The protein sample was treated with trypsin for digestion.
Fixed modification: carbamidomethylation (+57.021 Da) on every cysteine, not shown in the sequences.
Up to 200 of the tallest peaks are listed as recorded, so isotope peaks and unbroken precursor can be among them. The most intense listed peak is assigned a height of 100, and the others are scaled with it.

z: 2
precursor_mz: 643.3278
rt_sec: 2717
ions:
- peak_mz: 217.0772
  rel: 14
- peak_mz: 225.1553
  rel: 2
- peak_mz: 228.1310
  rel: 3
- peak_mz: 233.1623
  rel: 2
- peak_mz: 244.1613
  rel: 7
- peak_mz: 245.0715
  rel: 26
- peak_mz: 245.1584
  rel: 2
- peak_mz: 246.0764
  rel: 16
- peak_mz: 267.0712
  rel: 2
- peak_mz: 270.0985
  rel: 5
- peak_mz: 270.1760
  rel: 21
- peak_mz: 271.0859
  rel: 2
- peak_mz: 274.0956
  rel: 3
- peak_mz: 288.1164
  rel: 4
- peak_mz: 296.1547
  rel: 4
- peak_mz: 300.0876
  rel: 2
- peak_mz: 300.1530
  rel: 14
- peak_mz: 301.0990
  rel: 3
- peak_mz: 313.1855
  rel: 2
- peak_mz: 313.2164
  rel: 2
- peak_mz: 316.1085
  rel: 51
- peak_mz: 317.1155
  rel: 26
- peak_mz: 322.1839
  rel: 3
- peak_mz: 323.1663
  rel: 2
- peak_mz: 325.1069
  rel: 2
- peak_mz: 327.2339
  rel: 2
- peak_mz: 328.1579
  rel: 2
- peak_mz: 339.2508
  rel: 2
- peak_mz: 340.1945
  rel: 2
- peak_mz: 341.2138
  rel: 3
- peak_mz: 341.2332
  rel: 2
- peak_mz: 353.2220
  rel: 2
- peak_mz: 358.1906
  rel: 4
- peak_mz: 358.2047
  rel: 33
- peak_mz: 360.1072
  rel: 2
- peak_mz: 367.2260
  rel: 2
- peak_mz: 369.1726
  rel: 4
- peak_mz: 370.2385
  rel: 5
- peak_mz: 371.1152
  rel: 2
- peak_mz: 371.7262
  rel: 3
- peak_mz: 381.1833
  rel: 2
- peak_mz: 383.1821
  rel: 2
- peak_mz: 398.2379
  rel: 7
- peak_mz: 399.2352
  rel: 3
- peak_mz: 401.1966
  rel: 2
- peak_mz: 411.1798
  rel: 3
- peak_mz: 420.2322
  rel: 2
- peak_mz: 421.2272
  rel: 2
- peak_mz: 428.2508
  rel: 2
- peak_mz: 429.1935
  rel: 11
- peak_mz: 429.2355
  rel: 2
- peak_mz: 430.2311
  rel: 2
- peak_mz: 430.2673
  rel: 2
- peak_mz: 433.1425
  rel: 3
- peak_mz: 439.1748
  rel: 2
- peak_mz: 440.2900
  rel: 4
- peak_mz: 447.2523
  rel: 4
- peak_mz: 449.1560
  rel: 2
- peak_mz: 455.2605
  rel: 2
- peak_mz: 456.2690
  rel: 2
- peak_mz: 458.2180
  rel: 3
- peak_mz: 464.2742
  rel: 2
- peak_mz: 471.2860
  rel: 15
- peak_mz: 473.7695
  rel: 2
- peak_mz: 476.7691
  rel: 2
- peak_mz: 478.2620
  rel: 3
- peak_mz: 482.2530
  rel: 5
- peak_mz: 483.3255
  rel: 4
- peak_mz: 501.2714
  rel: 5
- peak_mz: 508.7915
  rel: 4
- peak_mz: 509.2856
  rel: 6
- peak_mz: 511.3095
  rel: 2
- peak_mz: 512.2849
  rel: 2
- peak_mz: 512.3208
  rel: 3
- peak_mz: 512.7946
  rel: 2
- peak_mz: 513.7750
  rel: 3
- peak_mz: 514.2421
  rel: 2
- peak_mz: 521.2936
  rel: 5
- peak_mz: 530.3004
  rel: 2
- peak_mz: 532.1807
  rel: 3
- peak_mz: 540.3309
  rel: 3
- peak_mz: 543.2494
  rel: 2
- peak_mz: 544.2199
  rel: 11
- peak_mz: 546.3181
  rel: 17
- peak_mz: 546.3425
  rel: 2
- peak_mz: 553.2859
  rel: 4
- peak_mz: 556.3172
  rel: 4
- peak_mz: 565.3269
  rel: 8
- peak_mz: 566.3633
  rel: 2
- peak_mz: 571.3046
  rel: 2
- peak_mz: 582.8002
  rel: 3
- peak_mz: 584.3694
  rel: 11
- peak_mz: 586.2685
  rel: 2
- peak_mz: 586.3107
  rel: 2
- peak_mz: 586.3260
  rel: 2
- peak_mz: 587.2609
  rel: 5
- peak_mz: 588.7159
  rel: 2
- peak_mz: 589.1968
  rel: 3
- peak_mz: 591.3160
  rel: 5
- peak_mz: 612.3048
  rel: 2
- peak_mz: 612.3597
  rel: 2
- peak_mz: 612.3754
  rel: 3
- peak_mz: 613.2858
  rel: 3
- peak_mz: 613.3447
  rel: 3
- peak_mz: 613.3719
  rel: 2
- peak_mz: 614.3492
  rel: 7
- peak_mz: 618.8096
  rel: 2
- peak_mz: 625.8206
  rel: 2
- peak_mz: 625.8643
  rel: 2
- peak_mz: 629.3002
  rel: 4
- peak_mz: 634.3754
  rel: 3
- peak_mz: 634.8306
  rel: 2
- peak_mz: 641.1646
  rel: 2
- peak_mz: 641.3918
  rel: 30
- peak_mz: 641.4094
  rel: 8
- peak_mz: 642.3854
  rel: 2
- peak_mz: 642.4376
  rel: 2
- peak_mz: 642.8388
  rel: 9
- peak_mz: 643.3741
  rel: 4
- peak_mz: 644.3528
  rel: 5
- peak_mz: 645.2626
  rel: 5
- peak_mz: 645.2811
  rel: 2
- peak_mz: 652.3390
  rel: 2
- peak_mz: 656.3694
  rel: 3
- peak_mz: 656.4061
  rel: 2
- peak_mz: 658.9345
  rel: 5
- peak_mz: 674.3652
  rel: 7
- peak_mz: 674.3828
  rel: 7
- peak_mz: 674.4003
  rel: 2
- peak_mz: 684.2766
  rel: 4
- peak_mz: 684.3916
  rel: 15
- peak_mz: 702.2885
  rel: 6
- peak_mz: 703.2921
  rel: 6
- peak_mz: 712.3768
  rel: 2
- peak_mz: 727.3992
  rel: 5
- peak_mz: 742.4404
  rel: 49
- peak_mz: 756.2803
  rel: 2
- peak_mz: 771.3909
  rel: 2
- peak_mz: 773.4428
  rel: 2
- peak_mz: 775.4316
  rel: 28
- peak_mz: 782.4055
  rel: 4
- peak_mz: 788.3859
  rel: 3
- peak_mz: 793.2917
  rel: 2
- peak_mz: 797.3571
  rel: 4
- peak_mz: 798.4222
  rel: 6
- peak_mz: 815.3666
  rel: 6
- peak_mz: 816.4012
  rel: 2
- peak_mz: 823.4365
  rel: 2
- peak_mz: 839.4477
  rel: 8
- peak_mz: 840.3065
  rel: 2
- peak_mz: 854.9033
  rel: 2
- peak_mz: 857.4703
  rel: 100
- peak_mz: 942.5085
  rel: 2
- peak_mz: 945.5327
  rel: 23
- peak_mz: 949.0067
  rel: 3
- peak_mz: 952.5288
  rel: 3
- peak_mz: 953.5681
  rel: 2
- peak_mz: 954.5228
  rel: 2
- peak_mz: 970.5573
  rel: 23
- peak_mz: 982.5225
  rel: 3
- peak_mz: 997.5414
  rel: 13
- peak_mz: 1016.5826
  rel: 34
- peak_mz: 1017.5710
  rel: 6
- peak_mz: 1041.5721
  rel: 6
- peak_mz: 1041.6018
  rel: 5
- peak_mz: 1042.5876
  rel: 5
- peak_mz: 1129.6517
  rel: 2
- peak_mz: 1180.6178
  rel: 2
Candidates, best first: {"DEALDTGLLNPK": "99%"}
Modified residues: none; Theoretical neutral mass: 1284.6561 Da; Explained intensity: 44%; Measured neutral mass: 1284.641 Da; Order not shown by the fragments: D1-E2, P11-K12
Peaks accounted for: 857.4703 (y8), 316.1085 (b3), 742.4404 (y7), 358.2047 (y3), 641.3918 (y6), 245.0715 (b2), 970.5573 (y9), 471.2860 (y4), 217.0772 (a2), 300.1530 (int. ALD), 544.2199 (b5), 584.3694 (y5), 429.1935 (b4), 839.4477 (y8-18), 244.1613 (y2), 702.2885 (b7), 815.3666 (b8), 521.2936 (y10(2+)), 1041.6018 (y10), 288.1164 (a3), 797.3571 (b8-18), 684.2766 (b7-18), 371.7262 (y7(2+)), 228.1310 (int. LN), 952.5288 (y9-18), 411.1798 (b4-18), 420.2322 (y8-18(2+)), 401.1966 (a4), 645.2811 (b6), 429.2355 (y8(2+)), 512.2849 (y10-18(2+)), 340.1945 (y3-18), 476.7691 (y9-18(2+))
Probable co-eluting peptide: GVLAGLTQVSNVK [z=2] - 270.1760 (b3), 341.2138 (b4), 398.2379 (b5), 447.2523 (y4), 546.3181 (y5), 945.5327 (y9), 1129.6517 (y11)